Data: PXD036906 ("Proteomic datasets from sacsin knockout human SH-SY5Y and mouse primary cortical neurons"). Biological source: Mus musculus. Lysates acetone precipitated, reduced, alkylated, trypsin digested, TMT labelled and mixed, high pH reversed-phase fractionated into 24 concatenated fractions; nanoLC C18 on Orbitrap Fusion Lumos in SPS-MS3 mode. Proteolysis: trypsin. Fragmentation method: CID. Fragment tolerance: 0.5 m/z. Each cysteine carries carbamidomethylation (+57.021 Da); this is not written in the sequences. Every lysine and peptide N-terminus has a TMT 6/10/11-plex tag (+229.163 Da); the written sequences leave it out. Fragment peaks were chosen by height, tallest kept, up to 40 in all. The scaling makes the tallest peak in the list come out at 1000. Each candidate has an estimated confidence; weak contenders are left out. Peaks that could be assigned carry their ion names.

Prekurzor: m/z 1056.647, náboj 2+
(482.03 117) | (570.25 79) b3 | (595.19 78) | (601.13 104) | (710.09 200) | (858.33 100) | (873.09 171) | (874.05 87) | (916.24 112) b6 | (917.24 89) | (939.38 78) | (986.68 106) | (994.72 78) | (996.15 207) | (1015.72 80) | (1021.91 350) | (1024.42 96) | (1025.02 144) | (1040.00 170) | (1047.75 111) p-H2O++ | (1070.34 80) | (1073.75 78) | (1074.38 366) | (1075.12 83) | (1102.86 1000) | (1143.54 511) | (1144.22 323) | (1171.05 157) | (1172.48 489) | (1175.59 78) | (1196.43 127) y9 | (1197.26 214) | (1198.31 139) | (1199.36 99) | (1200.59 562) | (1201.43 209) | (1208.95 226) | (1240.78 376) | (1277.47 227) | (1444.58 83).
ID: LNIVSCPPVTTVLIK, weak, 60%
Neutral mass: 2111.279 Da